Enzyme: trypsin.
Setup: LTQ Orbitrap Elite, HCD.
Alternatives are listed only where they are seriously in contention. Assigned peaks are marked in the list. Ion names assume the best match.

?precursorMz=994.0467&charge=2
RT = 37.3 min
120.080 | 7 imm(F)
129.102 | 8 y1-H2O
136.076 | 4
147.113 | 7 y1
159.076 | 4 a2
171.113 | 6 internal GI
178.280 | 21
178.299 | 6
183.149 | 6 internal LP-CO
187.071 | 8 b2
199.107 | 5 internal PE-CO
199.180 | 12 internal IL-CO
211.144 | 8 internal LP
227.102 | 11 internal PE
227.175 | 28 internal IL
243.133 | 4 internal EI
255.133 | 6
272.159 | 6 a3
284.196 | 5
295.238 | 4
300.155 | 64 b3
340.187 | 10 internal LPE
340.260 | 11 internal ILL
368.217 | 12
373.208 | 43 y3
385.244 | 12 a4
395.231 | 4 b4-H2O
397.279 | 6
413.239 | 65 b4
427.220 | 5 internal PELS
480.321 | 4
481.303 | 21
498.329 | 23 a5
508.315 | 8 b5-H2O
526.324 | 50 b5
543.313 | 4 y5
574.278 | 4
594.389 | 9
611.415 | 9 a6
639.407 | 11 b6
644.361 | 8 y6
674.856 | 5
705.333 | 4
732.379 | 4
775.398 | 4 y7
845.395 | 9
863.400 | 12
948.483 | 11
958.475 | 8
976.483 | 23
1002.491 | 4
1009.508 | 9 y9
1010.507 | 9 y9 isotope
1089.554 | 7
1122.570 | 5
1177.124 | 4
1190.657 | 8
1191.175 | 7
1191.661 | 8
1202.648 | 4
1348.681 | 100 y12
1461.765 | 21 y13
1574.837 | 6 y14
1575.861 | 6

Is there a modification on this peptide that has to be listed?
No, there is none to report.

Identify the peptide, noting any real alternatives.
GEILLLPELSFMTGIPEK (0.99)